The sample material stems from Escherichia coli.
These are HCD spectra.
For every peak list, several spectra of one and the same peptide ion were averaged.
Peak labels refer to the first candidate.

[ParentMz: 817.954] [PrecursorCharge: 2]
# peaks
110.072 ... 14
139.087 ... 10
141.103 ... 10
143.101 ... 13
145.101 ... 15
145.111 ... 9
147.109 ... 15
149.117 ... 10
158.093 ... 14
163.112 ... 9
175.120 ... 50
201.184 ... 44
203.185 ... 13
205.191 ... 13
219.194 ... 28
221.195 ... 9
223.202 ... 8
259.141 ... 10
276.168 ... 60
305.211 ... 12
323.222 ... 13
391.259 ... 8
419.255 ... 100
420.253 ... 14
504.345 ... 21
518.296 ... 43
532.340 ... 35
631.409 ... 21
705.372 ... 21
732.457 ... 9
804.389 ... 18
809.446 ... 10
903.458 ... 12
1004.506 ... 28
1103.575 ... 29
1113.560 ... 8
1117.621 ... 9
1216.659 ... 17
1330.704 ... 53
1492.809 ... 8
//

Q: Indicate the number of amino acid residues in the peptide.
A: The peptide is 12 residues long.

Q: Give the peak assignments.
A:
175.120  y1+ +R
276.168  y2+ +T
518.296  y4+ +IE
804.389  y7+ +GND
903.458  y8+ +V
1004.506  y9+ +T
1103.575  y10+ +V
1216.659  y11+ +I
419.255  b1+ +[iTRAQ8plex]-N
532.340  b2+ +I
631.409  b3+ +V
732.457  b4+ +T
1117.621  b8+
158.093  y1-NH3+
259.141  y2-NH3+
391.259  a1+
504.345  a2+
809.446  precursor-NH3++
305.211  cleaved tag
420.253  b1+ M+1

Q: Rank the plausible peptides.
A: [iTRAQ8plex]-NIVTVGNDIETR
Confidence: 0.99